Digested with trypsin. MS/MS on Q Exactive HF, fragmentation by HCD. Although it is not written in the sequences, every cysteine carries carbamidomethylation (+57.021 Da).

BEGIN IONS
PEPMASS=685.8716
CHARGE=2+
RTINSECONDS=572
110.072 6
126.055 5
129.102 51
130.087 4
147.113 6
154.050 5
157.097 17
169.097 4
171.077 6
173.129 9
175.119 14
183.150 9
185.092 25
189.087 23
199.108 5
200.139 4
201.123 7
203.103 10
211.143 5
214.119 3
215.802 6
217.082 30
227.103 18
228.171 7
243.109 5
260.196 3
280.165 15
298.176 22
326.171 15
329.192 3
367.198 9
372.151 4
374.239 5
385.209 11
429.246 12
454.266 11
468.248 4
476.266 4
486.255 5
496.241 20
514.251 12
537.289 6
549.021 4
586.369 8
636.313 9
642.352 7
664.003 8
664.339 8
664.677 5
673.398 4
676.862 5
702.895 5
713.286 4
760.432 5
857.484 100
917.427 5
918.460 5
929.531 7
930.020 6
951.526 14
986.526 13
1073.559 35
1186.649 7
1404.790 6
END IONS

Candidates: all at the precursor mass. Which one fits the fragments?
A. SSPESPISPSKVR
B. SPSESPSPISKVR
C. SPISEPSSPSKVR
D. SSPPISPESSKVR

Answer: C
Per candidate, the matched b and y ions number 4 for A, 4 for B, 15 for C and 2 for D.

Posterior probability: 99%
Explained peaks: 157.097: a2, 173.129: internal IS-CO, 175.119: y1, 183.150: internal PI-CO, 185.092: b2, 189.087: internal SE-CO, 199.108: internal EP-CO, 201.123: internal IS, 211.143: internal PI, 217.082: internal SE, 227.103: internal EP, 228.171: internal KV, 280.165: b3-H2O, 298.176: b3, 367.198: b4-H2O, 385.209: b4, 429.246: y8^2+, 486.255: a5, 496.241: b5-H2O, 514.251: b5, 537.289: y10^2+, 586.369: y5, 642.352: y12^2+, 673.398: y6, 676.862: p-H2O^2+, 760.432: y7, 857.484: y8, 986.526: y9, 1073.559: y10, 1186.649: y11